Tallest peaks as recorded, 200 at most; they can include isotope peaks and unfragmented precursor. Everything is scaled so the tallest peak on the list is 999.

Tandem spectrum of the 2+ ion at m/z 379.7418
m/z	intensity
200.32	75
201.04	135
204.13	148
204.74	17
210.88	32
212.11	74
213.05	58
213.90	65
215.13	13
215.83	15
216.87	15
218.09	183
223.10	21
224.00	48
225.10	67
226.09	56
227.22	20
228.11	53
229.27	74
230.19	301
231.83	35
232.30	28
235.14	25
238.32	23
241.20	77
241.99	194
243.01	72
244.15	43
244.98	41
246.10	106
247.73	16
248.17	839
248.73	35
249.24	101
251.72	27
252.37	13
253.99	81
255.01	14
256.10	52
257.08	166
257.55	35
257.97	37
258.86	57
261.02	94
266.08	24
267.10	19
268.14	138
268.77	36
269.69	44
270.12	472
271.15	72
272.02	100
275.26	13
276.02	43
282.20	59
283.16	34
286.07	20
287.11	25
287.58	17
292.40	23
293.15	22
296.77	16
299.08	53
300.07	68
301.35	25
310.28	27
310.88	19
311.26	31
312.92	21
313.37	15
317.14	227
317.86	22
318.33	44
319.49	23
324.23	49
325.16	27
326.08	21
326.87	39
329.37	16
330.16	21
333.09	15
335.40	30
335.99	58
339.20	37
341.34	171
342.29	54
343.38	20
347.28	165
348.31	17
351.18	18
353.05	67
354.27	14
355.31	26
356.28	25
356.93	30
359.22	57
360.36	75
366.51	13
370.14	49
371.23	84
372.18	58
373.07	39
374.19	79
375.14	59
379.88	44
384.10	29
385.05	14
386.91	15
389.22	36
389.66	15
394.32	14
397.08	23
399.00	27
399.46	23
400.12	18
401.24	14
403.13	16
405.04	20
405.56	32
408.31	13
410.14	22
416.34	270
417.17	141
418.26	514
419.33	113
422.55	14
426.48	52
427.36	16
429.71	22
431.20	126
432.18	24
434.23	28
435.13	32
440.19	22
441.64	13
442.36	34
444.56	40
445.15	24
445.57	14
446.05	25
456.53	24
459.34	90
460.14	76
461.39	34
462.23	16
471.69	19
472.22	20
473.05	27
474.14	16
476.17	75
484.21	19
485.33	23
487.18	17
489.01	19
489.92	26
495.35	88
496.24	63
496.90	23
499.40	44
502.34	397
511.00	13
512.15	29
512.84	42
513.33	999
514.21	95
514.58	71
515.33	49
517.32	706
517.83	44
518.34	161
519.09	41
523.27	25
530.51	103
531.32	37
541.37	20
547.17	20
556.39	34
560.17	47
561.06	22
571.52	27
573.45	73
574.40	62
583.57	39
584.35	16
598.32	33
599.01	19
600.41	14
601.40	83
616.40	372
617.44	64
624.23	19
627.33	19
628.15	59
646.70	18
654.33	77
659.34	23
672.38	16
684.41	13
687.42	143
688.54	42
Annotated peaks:
y2+ +TK: 248.17
y3+ +V: 347.28
y4+ +A: 418.26
y5+ +V: 517.32
y6+ +V: 616.40
y7+ +A: 687.42
b4+: 341.34
y2-H2O+: 230.19
y4+ iso1: 419.33
y6+ iso1: 617.44
y7+ iso1: 688.54
Top hit: AAVVAVTK
Assignment confidence: very strong
Mods: none; Molecular formula: C34H63N9O10; Theoretical neutral mass: 757.4698 Da; Precursor error: -1.0 ppm; Backbone bonds with an ion: 6 of 7

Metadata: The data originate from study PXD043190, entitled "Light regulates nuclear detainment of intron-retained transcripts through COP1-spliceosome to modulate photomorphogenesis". Biological source: Arabidopsis thaliana. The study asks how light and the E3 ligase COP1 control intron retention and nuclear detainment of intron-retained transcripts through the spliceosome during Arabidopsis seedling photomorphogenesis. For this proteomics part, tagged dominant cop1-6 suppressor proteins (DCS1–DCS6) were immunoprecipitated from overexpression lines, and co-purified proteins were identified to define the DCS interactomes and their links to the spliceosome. The sample: genotype: DCS5 overexpression (YFP tag); treatment: immunoprecipitation bait DCS5 (YFP tag). Protease for the digest: trypsin. The instrument was Orbitrap Fusion, and the fragmentation method was HCD. Low-resolution MS/MS; allow 0.5 m/z on fragment masses.